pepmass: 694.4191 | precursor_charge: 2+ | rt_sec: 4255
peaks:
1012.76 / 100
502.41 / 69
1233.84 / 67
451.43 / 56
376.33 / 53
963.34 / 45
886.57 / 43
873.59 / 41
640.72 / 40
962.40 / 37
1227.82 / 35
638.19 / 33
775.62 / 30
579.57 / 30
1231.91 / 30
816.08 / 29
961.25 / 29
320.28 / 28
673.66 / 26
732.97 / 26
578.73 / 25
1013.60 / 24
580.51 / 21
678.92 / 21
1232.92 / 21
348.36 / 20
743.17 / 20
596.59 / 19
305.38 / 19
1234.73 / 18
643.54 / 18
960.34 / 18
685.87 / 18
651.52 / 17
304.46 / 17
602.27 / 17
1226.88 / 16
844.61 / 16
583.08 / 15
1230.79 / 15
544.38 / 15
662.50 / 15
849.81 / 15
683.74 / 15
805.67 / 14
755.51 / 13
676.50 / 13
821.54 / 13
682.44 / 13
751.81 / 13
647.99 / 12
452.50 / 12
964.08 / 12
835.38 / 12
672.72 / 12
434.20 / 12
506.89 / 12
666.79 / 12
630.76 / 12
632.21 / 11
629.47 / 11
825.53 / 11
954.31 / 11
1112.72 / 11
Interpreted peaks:
y4: 502.41
y7: 844.61
y9: 1012.76
y9^2: 506.89
b1: 376.33
b3: 544.38
b4: 643.54
b6: 886.57
b8: 1112.72
a1: 348.36
y9+i: 1013.60
Likeliest peptide: (+304.21)-APAVQDLLTR
Conf.: good, 95%
Formula: C55[13C]7H107N15[15N]2O18
Calculated mass: 1386.8156 Da
Precursor mass error: +5.8 ppm
Protein: Midasin (MDN1, Q9NU22)
Observed mass: 1386.824 Da
Order not shown by the fragments: P2-A3, Q5-D6, T9-R10

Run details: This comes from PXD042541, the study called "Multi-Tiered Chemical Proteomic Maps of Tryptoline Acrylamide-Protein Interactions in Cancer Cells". The sample material stems from Homo sapiens. The sample: strain: Ramos; material: cells. Proteins were cut into peptides with trypsin. Peptide fragmentation: CID. Fragment masses are of low resolution, good to about 0.5 m/z.